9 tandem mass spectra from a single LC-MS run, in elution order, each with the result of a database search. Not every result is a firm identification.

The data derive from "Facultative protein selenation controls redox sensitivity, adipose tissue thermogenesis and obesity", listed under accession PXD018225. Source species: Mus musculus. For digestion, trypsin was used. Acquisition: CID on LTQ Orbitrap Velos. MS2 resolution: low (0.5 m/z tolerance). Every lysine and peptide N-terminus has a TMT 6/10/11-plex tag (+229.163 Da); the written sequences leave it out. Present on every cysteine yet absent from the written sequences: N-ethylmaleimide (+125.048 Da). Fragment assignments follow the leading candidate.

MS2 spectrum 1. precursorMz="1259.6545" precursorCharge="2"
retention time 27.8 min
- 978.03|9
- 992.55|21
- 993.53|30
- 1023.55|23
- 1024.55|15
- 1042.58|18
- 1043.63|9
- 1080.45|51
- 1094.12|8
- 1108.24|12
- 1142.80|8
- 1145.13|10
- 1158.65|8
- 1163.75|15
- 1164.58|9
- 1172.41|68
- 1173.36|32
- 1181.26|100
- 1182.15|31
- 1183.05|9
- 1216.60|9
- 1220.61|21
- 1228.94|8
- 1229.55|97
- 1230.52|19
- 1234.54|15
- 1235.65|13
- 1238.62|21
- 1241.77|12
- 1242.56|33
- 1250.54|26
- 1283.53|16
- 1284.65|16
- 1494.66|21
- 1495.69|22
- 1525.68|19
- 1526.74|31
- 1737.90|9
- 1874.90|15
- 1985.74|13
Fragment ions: 992.55 = y6+, 1023.55 = b6+, 1024.55 = b6+ isotope, 1080.45 = y15++, 1216.60 = y8-H2O+, 1234.54 = y8+, 1235.65 = y8+ isotope, 1283.53 = b8+, 1284.65 = b8+ isotope, 1494.66 = y10+, 1495.69 = y10+ isotope, 1525.68 = b10+
Proposed sequence: EREHLEMELEKAEMER selected as M+1 0.65
Precursor neutral mass: 2517.294 Da (M+1 peak)

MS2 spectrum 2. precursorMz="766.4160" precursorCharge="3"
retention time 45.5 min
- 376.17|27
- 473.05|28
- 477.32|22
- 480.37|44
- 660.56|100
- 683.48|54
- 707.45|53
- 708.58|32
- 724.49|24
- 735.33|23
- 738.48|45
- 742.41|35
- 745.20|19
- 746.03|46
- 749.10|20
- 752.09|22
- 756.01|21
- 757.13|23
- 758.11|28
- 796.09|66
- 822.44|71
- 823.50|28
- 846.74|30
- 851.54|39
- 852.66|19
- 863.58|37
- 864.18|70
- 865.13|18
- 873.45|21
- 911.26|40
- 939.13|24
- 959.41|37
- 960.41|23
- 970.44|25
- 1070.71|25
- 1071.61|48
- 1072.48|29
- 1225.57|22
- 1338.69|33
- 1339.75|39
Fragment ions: 376.17 = y1+, 477.32 = y2+, 480.37 = y6++, 707.45 = y4+, 708.58 = y4+ isotope, 724.49 = b5-H2O+, 738.48 = b12++, 742.41 = b5+, 796.09 = b13++, 822.44 = y5+, 823.50 = y5+ isotope, 846.74 = b14++, 873.45 = b6+, 911.26 = b15++, 959.41 = y6+, 960.41 = y6+ isotope, 1225.57 = b10+, 1338.69 = b11+
Proposed sequence: VEAVNMAE[-18.0106]GIIHDTETK 0.75; VE[-18.0106]AVNMAEGIIHDTETK 0.05
The doubt is over which residue is modified.
Taxon: Mus musculus
Precursor neutral mass: 2296.226 Da

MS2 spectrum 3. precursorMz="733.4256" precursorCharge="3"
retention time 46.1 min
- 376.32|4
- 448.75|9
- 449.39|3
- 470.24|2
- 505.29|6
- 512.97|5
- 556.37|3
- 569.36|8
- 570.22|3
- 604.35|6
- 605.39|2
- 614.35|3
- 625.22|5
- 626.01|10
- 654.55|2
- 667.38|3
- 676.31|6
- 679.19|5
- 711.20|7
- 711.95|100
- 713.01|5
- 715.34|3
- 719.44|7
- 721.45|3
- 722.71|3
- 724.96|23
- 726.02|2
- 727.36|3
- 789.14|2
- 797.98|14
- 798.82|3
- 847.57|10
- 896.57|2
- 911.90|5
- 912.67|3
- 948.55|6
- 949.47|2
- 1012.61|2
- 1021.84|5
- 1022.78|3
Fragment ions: 376.32 = y1+, 448.75 = b6++, 505.29 = y2+, 512.97 = b7++, 569.36 = b8++, 604.35 = y3+, 605.39 = y3+ isotope, 626.01 = b9++, 719.44 = y4+, 797.98 = b12++, 847.57 = y5+ or b13++, 896.57 = b6+, 948.55 = y6+, 949.47 = y6+ isotope
Proposed sequence: RIANPDQLLTQDVEK 0.99
Elemental formula: C90[13C]8H166N24[15N]2O30
Taxon: Mus musculus
Precursor neutral mass: 2197.255 Da
Cleavage: one end was not made by the enzyme

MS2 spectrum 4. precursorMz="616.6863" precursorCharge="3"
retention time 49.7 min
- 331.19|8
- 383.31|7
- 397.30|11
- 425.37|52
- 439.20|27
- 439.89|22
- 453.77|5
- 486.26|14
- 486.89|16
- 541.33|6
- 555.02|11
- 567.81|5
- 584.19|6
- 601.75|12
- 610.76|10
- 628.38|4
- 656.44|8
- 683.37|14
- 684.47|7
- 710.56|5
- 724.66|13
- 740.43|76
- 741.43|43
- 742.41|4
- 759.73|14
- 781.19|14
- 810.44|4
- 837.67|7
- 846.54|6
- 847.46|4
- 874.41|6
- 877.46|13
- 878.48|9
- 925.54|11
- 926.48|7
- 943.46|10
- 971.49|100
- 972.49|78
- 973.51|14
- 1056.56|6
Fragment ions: 331.19 = b1+, 439.20 = b7++, 486.26 = y8++, 541.33 = b3+, 555.02 = y9++, 601.75 = b10-H2O++, 628.38 = y5+, 683.37 = b5+, 684.47 = b5+ isotope, 724.66 = b12++, 740.43 = b6+, 741.43 = b6+ isotope, 759.73 = y14++, 781.19 = b13++, 837.67 = b14++, 874.41 = y7+, 877.46 = b7+, 878.48 = b7+ isotope, 971.49 = y8+, 972.49 = y8+ isotope
Proposed sequence: TPIAAGHPS[+27.9949]MNLLLR 0.85
Elemental formula: C79[13C]4H139N22[15N]O22S
Taxon: Mus musculus
Precursor neutral mass: 1847.037 Da

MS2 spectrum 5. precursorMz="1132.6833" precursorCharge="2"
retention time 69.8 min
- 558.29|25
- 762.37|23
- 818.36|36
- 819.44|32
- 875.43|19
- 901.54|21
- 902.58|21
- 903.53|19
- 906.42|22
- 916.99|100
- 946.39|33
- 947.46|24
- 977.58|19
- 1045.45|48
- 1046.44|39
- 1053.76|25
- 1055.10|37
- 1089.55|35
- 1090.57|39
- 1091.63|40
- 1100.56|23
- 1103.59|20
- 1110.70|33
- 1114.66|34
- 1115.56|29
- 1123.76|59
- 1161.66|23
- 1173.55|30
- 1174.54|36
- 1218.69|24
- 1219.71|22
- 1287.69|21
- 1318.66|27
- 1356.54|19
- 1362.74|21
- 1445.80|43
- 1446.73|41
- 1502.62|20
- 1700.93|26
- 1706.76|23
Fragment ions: 902.58 = b4+, 906.42 = y7+, 916.99 = y14++, 977.58 = y8+, 1090.57 = y9+, 1161.66 = y10+, 1173.55 = b7+, 1700.93 = y13-H2O+
Proposed sequence: SDLKAEALASAIASTK selected as M+1 0.90
Elemental formula: C91[13C]12H178N21[15N]3O31
Taxon: Mus musculus
Precursor neutral mass: 2263.352 Da (M+1 peak)

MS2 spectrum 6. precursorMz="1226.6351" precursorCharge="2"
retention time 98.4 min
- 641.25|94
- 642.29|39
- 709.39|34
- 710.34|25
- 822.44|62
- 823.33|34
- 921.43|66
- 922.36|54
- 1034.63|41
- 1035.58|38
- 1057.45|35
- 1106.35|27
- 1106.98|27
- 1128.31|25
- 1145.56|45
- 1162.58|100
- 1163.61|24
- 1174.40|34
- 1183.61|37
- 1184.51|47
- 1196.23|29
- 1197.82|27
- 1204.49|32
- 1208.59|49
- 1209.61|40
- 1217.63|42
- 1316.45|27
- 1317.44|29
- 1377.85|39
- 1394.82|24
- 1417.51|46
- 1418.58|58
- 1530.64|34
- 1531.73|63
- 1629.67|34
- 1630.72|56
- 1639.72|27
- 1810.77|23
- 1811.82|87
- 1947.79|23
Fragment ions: 641.25 = y5+, 642.29 = y5+ isotope, 709.39 = b4+, 822.44 = b5+, 823.33 = b5+ isotope, 921.43 = b6+, 1034.63 = b7+, 1057.45 = y9+, 1128.31 = y10+, 1316.45 = y12+, 1394.82 = b11+, 1417.51 = y13+, 1530.64 = y14+, 1629.67 = y15+, 1810.77 = b15+, 1947.79 = b16+
Proposed sequence: QFGFIVLTTSAGIMDHEEAR selected as M+1 0.90
Elemental formula: C106[13C]4H172N27[15N]O33S
Taxon: Mus musculus
Precursor neutral mass: 2451.256 Da (M+1 peak)

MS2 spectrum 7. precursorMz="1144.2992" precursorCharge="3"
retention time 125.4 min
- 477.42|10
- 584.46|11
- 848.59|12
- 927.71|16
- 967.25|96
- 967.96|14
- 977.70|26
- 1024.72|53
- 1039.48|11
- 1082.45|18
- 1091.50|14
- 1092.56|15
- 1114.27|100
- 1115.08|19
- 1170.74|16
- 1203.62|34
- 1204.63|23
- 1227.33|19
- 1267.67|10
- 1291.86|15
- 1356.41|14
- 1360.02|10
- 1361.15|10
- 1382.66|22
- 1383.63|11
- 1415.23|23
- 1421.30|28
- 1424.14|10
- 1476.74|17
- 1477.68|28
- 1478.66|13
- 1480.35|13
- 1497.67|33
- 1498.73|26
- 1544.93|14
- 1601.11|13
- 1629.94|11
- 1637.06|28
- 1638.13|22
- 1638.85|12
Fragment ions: 477.42 = y2+, 584.46 = b3+, 848.59 = y5+, 967.25 = y13++, 977.70 = b12++, 1024.72 = y14++, 1039.48 = b6+, 1082.45 = y15++, 1114.27 = b15++, 1170.74 = b16++, 1203.62 = y8+, 1204.63 = y8+ isotope, 1227.33 = b17++, 1267.67 = b8+, 1291.86 = b18++, 1356.41 = b19++, 1360.02 = y19++, 1382.66 = b9+, 1383.63 = b9+ isotope, 1415.23 = y20-NH3++ or y20-H2O++, 1424.14 = y20++, 1476.74 = y11+, 1477.68 = b21++, 1480.35 = y21++, 1497.67 = b10+, 1498.73 = b10+ isotope
Proposed sequence: LQIQCVVEDDKVGTDLLEEEITK selected as M+1 0.99
Elemental formula: C142[13C]12H256N31[15N]3O50S
Taxon: Mus musculus
Precursor neutral mass: 3429.876 Da (M+1 peak)

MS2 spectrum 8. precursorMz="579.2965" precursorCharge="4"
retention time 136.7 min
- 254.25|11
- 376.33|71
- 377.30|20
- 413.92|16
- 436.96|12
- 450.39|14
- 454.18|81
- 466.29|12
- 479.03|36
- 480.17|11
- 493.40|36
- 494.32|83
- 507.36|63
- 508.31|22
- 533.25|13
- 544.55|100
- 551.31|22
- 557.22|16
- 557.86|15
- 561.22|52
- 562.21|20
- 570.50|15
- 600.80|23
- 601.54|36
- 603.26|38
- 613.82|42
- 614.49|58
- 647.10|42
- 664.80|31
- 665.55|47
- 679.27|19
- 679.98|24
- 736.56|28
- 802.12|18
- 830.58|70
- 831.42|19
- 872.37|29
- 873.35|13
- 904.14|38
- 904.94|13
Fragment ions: 254.25 = y2++, 376.33 = y1+, 377.30 = y1+ isotope, 436.96 = b5++, 450.39 = y6++, 479.03 = y7++, 507.36 = y2+, 508.31 = y2+ isotope, 544.55 = y8++, 600.80 = y9++, 613.82 = b8++, 664.80 = y10++, 679.27 = b9++, 736.56 = b11++, 802.12 = b12++, 830.58 = b13++, 872.37 = b5+, 873.35 = b5+ isotope, 904.14 = b14++
Proposed sequence: VADECIQIMGGMGFMK selected as M+1 0.99
Elemental formula: C95[13C]8H167N21[15N]2O28S4
Taxon: Mus musculus
Precursor neutral mass: 2313.157 Da (M+1 peak)

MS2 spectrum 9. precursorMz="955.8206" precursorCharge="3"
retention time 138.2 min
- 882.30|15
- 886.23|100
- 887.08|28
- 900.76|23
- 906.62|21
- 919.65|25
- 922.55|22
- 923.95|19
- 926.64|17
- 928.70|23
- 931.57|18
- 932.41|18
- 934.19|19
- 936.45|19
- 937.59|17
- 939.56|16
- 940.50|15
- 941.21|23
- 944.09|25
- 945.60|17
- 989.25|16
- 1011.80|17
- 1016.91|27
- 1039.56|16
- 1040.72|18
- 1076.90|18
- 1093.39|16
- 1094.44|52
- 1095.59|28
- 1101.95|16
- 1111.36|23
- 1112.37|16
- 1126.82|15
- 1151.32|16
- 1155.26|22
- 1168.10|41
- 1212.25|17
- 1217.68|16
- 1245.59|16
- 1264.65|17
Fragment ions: none
Proposed sequence: no confident match
Precursor neutral mass: 2864.440 Da